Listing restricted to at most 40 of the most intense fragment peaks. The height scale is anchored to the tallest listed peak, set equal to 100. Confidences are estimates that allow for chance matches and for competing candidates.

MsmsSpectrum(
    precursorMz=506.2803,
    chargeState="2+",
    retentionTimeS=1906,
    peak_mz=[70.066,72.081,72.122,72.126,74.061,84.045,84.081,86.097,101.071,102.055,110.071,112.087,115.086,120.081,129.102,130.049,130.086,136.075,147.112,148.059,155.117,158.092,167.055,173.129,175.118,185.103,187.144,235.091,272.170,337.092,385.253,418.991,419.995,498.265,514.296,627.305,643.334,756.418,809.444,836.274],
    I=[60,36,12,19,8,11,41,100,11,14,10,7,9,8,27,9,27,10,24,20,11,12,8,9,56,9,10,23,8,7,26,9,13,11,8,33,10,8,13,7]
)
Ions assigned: 175.118: y1, 385.253: y3, 514.296: y4, 643.334: y5, 756.418: y6, 185.103: b1, 498.265: b4, 627.305: b5, 158.092: y1-NH3, 809.444: y7-H2O, 70.066: immonium P, 84.045: immonium E-H2O, 86.097: immonium L/I, 102.055: immonium E, 112.087: immonium R-NH3
Best match: [Formyl]-RALEEPIR
Confidence: 80%

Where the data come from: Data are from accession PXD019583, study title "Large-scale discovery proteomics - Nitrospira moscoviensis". Source organism: Nitrospira moscoviensis. Sample details: run type: fraction series; strain: M-1; genome: NZ_CP011801.1; material: cells; medium: NOB mineral salts medium with nitrite; setting: membrane bioreactor, steady state; extract: soluble protein fraction, high pH reversed-phase fractionated; fraction: high pH fraction 2. Protease: trypsin. Acquisition was done on Q Exactive.